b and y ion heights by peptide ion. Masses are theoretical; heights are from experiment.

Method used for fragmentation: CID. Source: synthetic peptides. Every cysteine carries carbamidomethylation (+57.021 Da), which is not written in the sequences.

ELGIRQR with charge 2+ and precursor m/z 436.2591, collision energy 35
175.119 12 y(1)
243.134 2 b(2)
285.174 2 b(5)++
286.685 3 y(4)++
300.155 1 b(3)
303.178 9 y(2)
315.196 9 y(5)++
349.203 1 b(6)++
371.738 100 y(6)++
413.239 2 b(4)
459.279 2 y(3)
569.341 7 b(5)
629.384 4 y(5)
697.399 8 b(6)
742.468 2 y(6)

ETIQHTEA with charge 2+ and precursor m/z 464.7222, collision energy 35
219.098 4 y(2)
231.098 7 b(2)
320.145 4 y(3)
344.182 9 b(3)
349.677 22 y(6)++
420.198 100 b(7)++
457.204 80 y(4)
585.263 36 y(5)
609.299 4 b(5)
698.347 18 y(6)
839.389 4 b(7)

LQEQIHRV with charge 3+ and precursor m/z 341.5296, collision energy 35
118.086 2 y(1)
206.127 4 y(3)++
242.150 27 b(2)
262.669 5 y(4)++
274.187 6 y(2)
326.698 11 y(5)++
371.193 1 b(3)
391.219 100 y(6)++
411.246 13 y(3)
453.251 12 b(7)++
455.249 60 y(7)++
499.251 4 b(4)
524.330 2 y(4)

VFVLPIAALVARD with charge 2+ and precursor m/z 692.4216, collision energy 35
247.144 3 b(2)
290.146 3 y(2)
361.183 13 y(3)
459.297 44 b(4)
460.251 26 y(4)
519.819 8 y(10)++
556.349 3 b(5)
569.353 13 y(11)++
573.336 38 y(5)
625.903 100 b(12)++
642.887 5 y(12)++
644.373 13 y(6)
669.433 28 b(6)
715.410 5 y(7)
740.471 5 b(7)
811.508 8 b(8)
924.592 10 b(9)
925.547 54 y(9)
1023.660 8 b(10)
1038.631 3 y(10)
1094.697 5 b(11)